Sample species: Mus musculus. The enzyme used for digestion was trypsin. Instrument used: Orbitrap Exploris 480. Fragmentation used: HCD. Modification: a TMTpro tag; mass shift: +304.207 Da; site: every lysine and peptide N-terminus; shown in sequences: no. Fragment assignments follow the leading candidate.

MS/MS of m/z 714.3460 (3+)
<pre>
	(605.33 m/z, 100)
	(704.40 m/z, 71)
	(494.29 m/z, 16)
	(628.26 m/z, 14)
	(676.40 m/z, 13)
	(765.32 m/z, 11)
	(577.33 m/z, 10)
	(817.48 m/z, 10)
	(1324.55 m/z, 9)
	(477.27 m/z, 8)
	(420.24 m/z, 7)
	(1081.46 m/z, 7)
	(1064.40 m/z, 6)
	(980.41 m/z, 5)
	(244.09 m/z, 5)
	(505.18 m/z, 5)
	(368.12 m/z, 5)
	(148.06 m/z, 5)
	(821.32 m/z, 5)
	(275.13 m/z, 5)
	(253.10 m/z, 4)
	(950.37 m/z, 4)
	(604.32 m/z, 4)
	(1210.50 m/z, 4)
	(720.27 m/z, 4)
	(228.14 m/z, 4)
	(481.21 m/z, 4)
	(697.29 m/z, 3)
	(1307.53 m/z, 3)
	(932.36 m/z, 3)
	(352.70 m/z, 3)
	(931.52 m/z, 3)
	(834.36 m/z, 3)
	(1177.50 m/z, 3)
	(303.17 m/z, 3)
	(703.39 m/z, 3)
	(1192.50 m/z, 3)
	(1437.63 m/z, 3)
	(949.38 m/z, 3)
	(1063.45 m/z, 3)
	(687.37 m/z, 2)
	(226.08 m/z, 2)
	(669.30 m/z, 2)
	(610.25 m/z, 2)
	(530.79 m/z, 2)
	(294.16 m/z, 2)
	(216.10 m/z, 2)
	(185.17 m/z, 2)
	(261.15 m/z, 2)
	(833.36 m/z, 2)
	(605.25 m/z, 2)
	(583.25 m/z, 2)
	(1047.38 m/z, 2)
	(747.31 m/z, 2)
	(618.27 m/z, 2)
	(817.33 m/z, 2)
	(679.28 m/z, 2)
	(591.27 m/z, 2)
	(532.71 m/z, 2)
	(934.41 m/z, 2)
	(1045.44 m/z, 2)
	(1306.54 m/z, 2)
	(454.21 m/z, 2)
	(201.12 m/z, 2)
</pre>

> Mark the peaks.
148.06 -> y1, 216.10 -> int. SQ, 226.08 -> int. NE-H2O, 228.14 -> int. QV, 244.09 -> int. NE, 253.10 -> int. HD, 261.15 -> y2, 275.13 -> int. HH, 368.12 -> int. HDD, 420.24 -> b1, 454.21 -> int. TSQH, 477.27 -> b2, 481.21 -> int. HDDL, 505.18 -> int. HHDD, 577.33 -> a3, 605.33 -> b3, 610.25 -> y5-H2O, 628.26 -> y5, 676.40 -> a4, 687.37 -> b4-NH3, 704.40 -> b4, 747.31 -> y6-H2O, 765.32 -> y6, 817.48 -> b5, 931.52 -> b6, 980.41 -> y8, 1063.45 -> y9-H2O, 1081.46 -> y9, 1192.50 -> y10-H2O, 1210.50 -> y10, 1306.54 -> y11-H2O, 1307.53 -> y11-NH3, 1324.55 -> y11, 1437.63 -> y12

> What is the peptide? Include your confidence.
DGQVINETSQHHDDLE
Confidence in the match: 99%